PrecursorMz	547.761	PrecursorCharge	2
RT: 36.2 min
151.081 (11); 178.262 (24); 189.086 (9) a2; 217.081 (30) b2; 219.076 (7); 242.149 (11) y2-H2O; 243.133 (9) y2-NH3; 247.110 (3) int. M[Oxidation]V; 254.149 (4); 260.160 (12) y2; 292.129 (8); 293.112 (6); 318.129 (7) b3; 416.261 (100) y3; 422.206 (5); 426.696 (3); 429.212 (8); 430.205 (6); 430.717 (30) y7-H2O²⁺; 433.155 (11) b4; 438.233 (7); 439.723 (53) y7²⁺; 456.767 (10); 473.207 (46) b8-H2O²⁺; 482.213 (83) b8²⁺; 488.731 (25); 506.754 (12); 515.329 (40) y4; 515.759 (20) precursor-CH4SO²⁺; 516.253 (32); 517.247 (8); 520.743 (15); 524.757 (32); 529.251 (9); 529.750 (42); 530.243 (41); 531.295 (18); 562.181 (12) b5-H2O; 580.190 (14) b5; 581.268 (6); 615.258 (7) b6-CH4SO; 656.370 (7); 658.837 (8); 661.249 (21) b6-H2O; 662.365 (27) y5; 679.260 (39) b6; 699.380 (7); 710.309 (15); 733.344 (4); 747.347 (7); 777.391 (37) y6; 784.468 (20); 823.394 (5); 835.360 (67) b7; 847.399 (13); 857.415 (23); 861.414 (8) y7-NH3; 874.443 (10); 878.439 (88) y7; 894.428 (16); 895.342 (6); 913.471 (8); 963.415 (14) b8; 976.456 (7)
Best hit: SETDM[Oxidation]VRQI
Certainty: 0.99
Competing matches: nothing close
PTMs: oxidation on M5 | Calculated monoisotopic mass: 1093.5074 Da | Intensity explained: 62% | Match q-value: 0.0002 | Protein match: Vacuolar protein sorting-associated protein 51 homolog (VPS51, Q9UID3) | Residues: 89-97 | Taxon: Homo sapiens | Measured neutral mass: 1093.507 Da | Residues whose order the peaks leave open: S1-E2

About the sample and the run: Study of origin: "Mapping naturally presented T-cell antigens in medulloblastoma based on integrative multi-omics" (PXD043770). Sampled organism(s): Homo sapiens. Enzyme: none (no digestion step). Instrument: Orbitrap Fusion Lumos (fragmentation by CID).